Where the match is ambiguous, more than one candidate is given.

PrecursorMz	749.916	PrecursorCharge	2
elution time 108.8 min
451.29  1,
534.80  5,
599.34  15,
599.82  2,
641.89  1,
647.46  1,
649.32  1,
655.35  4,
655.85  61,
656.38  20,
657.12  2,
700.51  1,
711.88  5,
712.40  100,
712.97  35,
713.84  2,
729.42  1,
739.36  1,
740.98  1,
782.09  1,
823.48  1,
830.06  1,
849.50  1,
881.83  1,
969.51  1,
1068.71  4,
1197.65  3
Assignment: [TMTpro]-FFNQQVEILG - 0.99
Molecular formula: C64[13C]7H108N14[15N]2O19
Calculated monoisotopic mass: 1497.8152 Da
Cleavages seen: 3 of 9
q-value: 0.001
Species: Macaca mulatta
Order not fixed by the main ion series: F1-F2, N3-V6, I8-G10
Fragment matches: b2 599.34, b6 1068.71, b7 1197.65

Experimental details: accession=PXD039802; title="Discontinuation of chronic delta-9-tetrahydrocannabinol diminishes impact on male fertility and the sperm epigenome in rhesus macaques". Sample species: Macaca mulatta. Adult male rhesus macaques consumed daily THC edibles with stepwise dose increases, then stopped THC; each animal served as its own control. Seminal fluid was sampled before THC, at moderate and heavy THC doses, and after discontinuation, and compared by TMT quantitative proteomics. Sample details: run type: fraction series; material: seminal fluid; mixed conditions: pre-THC, moderate THC, heavy THC and post-discontinuation samples plus pooled reference. enzyme=trypsin. Run on Orbitrap Fusion. Fragment tolerance: 0.5 m/z.